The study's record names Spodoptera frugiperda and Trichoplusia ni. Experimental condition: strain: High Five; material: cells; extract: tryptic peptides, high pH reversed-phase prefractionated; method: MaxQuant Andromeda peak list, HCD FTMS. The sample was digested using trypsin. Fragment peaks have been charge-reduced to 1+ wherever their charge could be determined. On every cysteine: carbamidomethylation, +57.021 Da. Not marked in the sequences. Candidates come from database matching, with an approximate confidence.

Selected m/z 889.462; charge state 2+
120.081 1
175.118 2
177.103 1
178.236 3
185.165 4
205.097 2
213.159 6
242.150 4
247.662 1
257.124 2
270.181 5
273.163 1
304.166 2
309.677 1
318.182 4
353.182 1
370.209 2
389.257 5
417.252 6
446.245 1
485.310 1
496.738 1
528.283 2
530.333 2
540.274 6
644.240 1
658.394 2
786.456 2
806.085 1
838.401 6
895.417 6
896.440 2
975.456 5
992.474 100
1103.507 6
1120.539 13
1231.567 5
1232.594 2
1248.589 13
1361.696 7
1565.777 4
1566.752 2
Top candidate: LVGFLQQPGPNSPHMR 0.99
Cleavages seen: 10 of 15
Source protein: Protein DEK (LOC113494226, A0A7E5VIU7)
Order taken from the database: L1-V2, P10-S12, P13-M15
Peak identities: imm(F) (120.081); y1 (175.118); int. GF-CO (177.103); a2 (185.165); int. GF (205.097); b2 (213.159); int. LQ (242.150); int. QQ (257.124); b3 (270.181); int. VGF (304.166); int. GFL (318.182); int. LQQ (370.209); a4 (389.257); b4 (417.252); y9(2+) (496.738); b5 (530.333); y4 (540.274); b6 (658.394); b7 (786.456); y7 (838.401); y8 (895.417); y9-NH3 (975.456); y9 (992.474); y10-NH3 (1103.507); y10 (1120.539); y11-NH3 (1231.567); y11 (1248.589); y12 (1361.696); y14 (1565.777)